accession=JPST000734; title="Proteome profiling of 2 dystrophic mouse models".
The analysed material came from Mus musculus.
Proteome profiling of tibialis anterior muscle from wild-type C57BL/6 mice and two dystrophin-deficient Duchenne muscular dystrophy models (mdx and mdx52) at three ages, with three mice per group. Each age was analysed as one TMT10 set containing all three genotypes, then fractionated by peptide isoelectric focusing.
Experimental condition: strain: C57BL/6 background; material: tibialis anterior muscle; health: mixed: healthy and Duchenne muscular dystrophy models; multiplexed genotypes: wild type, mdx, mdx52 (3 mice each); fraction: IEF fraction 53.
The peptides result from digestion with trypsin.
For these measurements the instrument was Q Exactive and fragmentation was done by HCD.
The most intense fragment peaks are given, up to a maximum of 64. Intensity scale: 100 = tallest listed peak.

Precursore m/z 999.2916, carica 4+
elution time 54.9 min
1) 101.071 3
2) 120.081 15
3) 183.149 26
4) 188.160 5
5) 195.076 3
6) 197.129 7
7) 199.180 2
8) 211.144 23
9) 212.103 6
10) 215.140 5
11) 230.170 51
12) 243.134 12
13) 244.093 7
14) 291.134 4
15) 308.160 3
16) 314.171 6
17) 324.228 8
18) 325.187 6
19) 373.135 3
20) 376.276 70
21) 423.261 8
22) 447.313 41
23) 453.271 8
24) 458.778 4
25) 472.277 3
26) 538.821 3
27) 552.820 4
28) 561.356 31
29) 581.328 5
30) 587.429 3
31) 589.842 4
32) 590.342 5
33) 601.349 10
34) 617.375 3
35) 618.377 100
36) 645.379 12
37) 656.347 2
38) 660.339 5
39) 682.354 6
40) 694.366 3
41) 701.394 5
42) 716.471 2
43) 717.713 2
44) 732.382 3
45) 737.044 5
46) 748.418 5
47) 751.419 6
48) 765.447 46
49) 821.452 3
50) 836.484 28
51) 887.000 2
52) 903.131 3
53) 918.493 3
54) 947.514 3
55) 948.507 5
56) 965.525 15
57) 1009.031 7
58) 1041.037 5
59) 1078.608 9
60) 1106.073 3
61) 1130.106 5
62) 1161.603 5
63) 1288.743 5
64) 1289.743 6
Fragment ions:
376.276  y1 +K(+229.16)
447.313  y2 +A
561.356  y3 +N
618.377  y4 +G
765.447  y5 +F
836.484  y6 +A
965.525  y7 +E
1078.608  y8 +L
1288.743  y10 +PL
1289.743  b8
645.379  b8++
918.493  b13++
601.349  y4-NH3
748.418  y5-NH3
947.514  y7-H2O
948.507  y7-NH3
183.149  int. PL-CO
197.129  int. TL-H2O
211.144  int. PL
212.103  int. NP
215.140  int. TL
243.134  int. LE
244.093  int. DQ
314.171  int. LEA
324.228  int. PLL
325.187  int. NPL
373.135  int. EDQ
453.271  int. PLLE
101.071  Imm-Q
120.081  Imm-F
230.170  cleaved tag
ID: (+229.16)-KEEATSGK(+229.16)M(+15.99)QGTLEDQIISANPLLEAFGNAK(+229.16) (90%)
Modified residues: a TMT 6/10/11-plex tag on the N-terminus, a TMT 6/10/11-plex tag on K8, oxidation on M9 and a TMT 6/10/11-plex tag on K31; Elemental formula: C165[13C]12H292N41[15N]3O57S; Calculated monoisotopic mass: 3993.1337 Da; Share of listed intensity explained: 82%; Bonds covered: 11 of 30; Residues the ladder does not order: K1-K8, M9-L13, E14-N21, P22-L23